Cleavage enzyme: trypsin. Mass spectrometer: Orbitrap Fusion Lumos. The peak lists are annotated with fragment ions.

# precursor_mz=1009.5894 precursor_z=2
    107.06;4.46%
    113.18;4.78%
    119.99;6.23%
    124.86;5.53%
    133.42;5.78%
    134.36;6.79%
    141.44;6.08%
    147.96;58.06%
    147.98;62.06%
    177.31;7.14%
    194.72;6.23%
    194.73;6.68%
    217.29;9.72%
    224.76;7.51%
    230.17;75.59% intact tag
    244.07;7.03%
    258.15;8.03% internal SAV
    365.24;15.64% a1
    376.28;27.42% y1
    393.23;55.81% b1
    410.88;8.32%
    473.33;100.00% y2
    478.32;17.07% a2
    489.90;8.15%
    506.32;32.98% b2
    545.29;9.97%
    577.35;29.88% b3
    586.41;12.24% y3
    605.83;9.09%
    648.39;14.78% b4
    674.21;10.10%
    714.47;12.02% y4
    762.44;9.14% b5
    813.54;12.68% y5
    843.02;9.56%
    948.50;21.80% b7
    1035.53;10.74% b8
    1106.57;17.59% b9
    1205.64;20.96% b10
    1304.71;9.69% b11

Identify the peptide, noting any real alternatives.
(+229.16)-YIAANGESAVVQLPK(+229.16)
Estimated probability: 0.99
Alternative assignments: -

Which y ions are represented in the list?
y1, y2, y3, y4 and y5.

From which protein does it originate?
Eukaryotic translation initiation factor 2A (EIF2A, A0A8C0MZ02), residues 258 to 272.